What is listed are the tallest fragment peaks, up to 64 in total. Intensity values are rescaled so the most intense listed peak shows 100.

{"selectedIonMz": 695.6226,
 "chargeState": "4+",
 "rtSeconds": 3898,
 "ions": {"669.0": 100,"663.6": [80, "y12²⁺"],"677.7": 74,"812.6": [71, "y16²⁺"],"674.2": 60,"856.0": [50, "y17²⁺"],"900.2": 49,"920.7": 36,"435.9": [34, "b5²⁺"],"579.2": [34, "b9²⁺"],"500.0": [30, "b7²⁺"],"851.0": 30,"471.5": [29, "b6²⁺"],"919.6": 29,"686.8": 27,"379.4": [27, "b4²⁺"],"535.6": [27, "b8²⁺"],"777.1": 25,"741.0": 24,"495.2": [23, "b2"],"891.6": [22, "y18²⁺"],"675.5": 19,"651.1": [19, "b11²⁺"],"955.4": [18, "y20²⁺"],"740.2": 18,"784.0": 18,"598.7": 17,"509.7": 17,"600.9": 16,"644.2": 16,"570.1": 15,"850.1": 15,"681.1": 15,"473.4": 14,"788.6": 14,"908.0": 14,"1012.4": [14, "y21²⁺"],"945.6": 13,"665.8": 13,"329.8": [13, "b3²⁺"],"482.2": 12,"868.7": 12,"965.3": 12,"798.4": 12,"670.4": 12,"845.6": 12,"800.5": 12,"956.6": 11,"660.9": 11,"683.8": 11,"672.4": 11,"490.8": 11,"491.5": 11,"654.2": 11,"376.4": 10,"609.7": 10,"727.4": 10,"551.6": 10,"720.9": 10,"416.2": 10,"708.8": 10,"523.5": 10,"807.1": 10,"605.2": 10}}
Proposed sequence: (tmt)-QHYVLAGASGSPGEEVAIRPSTAPR
Certainty: confident, 99%
Elemental formula: C118[13C]4H196N35[15N]O38 | Monoisotopic mass: 2778.4616 Da | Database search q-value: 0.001 | Neutral mass: 2778.461 Da

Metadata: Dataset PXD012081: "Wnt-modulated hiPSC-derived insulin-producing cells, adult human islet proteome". The sample was taken from Homo sapiens. Experimental condition: run type: fraction series; material: hiPSC-derived pancreatic endocrine cells and adult pancreatic islets (mixed in TMT pool); extract: basic pH reversed-phase peptide fraction. Enzyme: trypsin. Tandem mass spectra were obtained on Orbitrap Fusion by means of CID fragmentation. Fragments were measured at unit resolution, so match them within 0.5 m/z.